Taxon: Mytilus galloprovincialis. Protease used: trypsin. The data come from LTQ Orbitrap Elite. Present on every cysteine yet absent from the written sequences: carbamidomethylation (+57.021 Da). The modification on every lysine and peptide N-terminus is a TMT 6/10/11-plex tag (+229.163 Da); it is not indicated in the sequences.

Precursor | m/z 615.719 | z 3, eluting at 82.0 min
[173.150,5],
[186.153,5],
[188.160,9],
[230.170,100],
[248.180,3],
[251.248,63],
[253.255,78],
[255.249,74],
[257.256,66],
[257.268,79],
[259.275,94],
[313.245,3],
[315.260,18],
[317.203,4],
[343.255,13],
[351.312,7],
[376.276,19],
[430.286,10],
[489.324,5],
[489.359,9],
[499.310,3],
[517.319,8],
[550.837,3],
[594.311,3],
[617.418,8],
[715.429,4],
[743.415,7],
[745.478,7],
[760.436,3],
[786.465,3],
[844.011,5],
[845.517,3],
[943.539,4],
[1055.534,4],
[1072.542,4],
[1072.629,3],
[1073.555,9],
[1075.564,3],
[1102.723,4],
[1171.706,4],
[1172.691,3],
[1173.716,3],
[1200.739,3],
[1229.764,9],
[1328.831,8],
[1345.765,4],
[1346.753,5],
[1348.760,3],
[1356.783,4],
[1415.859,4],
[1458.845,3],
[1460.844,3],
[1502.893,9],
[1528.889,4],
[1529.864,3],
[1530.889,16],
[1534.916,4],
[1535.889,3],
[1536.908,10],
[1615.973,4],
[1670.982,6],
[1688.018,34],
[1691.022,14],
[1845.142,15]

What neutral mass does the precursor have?
1844.135 Da, i.e. (m/z − 1.00728) × 3.

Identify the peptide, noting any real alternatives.
ISSPEKQQLK
Confidence: very strong, 99%
Close rivals: none close

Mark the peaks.
230.170 (intact tag) | 315.260 (a1) | 343.255 (b1) | 376.276 (y1) | 430.286 (b2) | 489.324 (a3) | 489.359 (y2) | 499.310 (b3-H2O) | 517.319 (b3) | 550.837 (b6(2+)) | 617.418 (y3) | 743.415 (b5) | 745.478 (y4) | 1102.723 (y5) | 1328.831 (y7) | 1356.783 (b8) | 1415.859 (y8) | 1502.893 (y9) | 1845.142 (precursor)